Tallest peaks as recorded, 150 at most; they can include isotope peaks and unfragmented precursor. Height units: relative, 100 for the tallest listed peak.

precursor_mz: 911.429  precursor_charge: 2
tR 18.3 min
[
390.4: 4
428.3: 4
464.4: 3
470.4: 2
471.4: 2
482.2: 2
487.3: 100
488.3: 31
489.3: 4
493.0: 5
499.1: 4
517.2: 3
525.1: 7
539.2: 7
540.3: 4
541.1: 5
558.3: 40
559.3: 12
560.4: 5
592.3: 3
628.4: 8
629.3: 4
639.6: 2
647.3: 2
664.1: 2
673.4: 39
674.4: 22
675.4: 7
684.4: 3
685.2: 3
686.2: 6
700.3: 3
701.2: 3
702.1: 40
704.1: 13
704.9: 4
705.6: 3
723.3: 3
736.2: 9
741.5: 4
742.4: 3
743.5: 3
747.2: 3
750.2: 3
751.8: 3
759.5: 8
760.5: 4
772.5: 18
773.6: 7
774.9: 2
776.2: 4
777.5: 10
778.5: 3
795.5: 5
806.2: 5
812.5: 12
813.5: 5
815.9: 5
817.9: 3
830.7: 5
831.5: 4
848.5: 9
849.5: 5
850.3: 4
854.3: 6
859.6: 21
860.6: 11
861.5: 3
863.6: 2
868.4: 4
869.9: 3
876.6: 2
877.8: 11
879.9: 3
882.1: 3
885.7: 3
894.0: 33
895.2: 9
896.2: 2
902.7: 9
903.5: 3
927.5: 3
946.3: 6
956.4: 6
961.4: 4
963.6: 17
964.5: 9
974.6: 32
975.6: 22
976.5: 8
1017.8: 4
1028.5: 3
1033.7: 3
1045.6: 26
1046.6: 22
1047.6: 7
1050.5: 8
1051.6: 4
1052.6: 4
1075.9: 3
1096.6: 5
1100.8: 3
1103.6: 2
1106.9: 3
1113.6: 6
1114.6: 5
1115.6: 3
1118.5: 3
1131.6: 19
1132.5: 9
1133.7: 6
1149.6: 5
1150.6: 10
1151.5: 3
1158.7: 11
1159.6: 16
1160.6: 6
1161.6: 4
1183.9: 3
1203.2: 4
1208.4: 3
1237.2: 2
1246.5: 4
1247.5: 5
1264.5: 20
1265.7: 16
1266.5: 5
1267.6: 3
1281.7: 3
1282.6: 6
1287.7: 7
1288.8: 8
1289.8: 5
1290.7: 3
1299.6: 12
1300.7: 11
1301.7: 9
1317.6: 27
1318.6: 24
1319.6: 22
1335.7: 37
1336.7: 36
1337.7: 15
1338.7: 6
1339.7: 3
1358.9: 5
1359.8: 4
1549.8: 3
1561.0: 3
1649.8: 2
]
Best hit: STSSTAELADSVDAPQSR (confidence 0.99)
Modifications: none
Monoisotopic mass: 1820.8388 Da
Matched intensity: 52%
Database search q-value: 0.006
Protein match: Cupin-like_domain/JmjC_domain_-_hydroxylase_-_putative (LINF_270019900, A0A6L0XHL7)
Position in protein: 238-255
Taxon: Leishmania infantum
Cleavage: one end was not made by the enzyme
Order not fixed by the main ion series: S1-T5, Q16-R18
Identified fragments: 487.3 y4, 558.3 y5, 673.4 y6, 1335.7 b14, 1336.7 b14 M+1, 974.6 y9, 488.3 y4 M+1, 1317.6 b14-H2O, 1045.6 y10, 1318.6 b14-H2O M+1, 674.4 y6 M+1, 975.6 y9 M+1, 859.6 y8, 1264.5 b13, 1131.6 b12-H2O, 772.5 y7, 963.6 b10, 1265.7 b13 M+1, 559.3 y5 M+1, 1158.7 y11, 860.6 y8 M+1, 777.5 b8, 964.5 b10 M+1, 1132.5 b12-H2O M+1, 848.5 b9, 902.7 p-H2O 2+, 759.5 b8-H2O, 1050.5 b11, 773.6 y7 M+1, 1287.7 y12, 1149.6 b12, 849.5 b9 M+1, 760.5 b8-H2O M+1, 1051.6 b11 M+1, 390.4 y3, 778.5 b8 M+1, 464.4 b5, 1028.5 y10-NH3, 517.2 b6-H2O

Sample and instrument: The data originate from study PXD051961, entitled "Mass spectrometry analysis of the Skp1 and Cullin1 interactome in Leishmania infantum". The sample derives from Leishmania infantum. Conditions of this sample: material: promastigote cells; genotype: 3xmyc-mCherry::SKP1 tagged; treatment: anti-myc pull-down, bait SKP1; extract: anti-myc immunoprecipitate, on-bead tryptic digest. Protein cleavage by trypsin. The instrument in this experiment was LTQ Orbitrap Velos; ions were fragmented by CID. Expect fragment mass errors of up to 0.5 m/z.